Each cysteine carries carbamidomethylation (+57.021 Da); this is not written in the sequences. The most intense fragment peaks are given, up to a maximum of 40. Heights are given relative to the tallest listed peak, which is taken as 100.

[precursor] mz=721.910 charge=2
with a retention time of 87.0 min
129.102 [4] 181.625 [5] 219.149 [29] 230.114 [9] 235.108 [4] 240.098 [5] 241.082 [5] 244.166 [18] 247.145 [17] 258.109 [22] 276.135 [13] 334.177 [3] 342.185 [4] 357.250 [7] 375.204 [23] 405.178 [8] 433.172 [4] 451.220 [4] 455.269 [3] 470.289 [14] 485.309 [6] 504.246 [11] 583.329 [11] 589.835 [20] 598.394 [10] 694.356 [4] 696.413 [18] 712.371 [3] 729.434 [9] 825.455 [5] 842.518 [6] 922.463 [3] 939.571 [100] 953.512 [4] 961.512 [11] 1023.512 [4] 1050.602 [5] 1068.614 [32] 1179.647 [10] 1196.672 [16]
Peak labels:
y(2) +PK 244.166
y(3) +L 357.250
y(4) +Q 485.309
y(5) +L 598.394
y(6) +M 729.434
y(7) +L 842.518
y(8) +P 939.571
y(8)(2+) 470.289
y(9) +E 1068.614
y(10) +Q 1196.672
b(2) +VF 247.145
b(3) +Q 375.204
b(4) +E 504.246
y(1)-H2O 129.102
y(9)-H2O 1050.602
y(10)-NH3 1179.647
y(10)-H2O(2+) 589.835
a(2) 219.149
QE-CO internal 230.114
QE-H2O internal 240.098
QE internal 258.109
FQ internal 276.135
PLM internal 342.185
FQE internal 405.178
PLML internal 455.269
PLMLQ internal 583.329
PLMLQL internal 696.413
Putative peptide: VFQEPLMLQLPK [99%]
Share of listed intensity explained: 88% | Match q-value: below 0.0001 | From protein: Cathepsin L (LOC100768693, G3INC5) | Species: Cricetulus griseus | Precursor neutral mass: 1441.805 Da

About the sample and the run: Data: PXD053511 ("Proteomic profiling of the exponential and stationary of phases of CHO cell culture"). This one is from Cricetulus griseus. The sample: strain: CHO-K1GS (non-antibody producing); material: cell pellet; medium: CD FortiCHO with 4 mM L-glutamine; treatment: cycloheximide before harvest; dose: 100 µg/ml for 5 min; time: 96 h (exponential phase). The protein sample was treated with trypsin for digestion. Data were collected with HCD fragmentation on Orbitrap Eclipse.